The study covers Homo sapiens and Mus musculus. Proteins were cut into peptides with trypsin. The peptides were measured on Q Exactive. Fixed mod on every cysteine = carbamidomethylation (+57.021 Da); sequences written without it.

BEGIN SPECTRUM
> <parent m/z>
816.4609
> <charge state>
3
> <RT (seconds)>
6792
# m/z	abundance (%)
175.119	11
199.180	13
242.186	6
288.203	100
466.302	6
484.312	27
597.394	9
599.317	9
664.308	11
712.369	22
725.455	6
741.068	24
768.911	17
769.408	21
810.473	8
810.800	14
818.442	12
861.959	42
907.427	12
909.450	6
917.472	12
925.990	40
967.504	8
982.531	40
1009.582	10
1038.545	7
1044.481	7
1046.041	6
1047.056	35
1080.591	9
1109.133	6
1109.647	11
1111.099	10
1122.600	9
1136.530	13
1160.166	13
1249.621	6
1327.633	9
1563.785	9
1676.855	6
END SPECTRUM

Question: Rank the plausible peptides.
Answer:
1) LLKEIQSVLPENQVPRAEDLR: 99%

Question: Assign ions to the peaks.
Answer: y1+ at 175.119, y2+ at 288.203, y10++ at 599.317, y12++ at 712.369, y13++ at 768.911, y14++ at 818.442, y15++ at 861.959, y16++ at 925.990, y17++ at 982.531, y18++ at 1047.056, y19++ at 1111.099, y19+++ at 741.068, b4+ at 484.312, b5+ at 597.394, b6+ at 725.455, b19++ at 1080.591, y16-NH3++ at 917.472, y18-NH3++ at 1038.545, b4-H2O+ at 466.302, a2+ at 199.180, LK internal at 242.186, y13++ M+1 at 769.408